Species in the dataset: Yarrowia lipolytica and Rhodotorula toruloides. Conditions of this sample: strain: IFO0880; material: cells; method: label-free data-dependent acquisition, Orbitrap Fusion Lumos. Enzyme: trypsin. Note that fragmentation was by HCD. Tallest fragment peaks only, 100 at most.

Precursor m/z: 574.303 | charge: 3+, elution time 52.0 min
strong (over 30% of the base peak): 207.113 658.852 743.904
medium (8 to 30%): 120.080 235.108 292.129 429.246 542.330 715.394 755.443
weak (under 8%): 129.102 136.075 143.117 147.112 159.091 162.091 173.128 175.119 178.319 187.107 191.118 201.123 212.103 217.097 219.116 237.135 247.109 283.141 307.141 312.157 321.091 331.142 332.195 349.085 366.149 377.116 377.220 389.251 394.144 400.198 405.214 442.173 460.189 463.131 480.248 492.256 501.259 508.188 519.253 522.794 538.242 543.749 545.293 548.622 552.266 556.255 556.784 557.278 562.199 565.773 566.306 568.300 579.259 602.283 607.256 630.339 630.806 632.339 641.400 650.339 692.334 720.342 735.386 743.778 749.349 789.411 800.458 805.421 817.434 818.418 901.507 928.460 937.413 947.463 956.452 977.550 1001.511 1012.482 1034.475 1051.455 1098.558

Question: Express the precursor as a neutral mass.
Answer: Neutral mass = 3 × (m/z − 1.00728) = 1719.887 Da.

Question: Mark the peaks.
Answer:
- y14(2+), 743.904
- y12(2+), 658.852
- a2, 207.113
- imm F, 120.080
- y13(2+), 715.394
- b3, 292.129
- b2, 235.108
- y10(2+), 566.306
- y3, 389.251
- y11(2+), 630.339
- parent-H2O(3+), 568.300
- y7, 789.411
- y1, 175.119
- a4, 377.220
- b2-H2O, 217.097
- y12-NH3(2+), 650.339
- y15(3+), 545.293
- y9(2+), 522.794
- internal-SV, 187.107
- y14-NH3(2+), 735.386
- b4, 405.214
- y15(2+), 817.434

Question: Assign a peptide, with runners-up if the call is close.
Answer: SFGIGQSVRPTSDLTR (0.99)